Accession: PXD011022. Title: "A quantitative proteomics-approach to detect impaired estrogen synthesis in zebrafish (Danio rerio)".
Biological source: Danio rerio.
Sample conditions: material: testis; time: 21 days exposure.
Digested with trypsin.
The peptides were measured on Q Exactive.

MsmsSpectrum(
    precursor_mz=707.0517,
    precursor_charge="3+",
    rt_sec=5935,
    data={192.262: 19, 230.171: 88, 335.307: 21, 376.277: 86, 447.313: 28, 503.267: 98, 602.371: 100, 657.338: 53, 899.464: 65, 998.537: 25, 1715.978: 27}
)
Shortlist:
* (+229.16)-SADPGLEVMQLFPEK(+229.16) (0.90)
Error: -4.9 ppm | Matched intensity: 84% | Bond coverage: 6 of 14 | Source protein: Apoptosis-inducing factor 1, mitochondrial (aifm1, A0A8M2BCB6) | Position in protein: 460-474 | Observed mass: 2118.133 Da
Identified fragments: 230.171 = tag ion | 376.277 = y1 | 503.267 = b3 | 602.371 = y3 | 657.338 = b5 | 899.464 = b7 | 998.537 = b8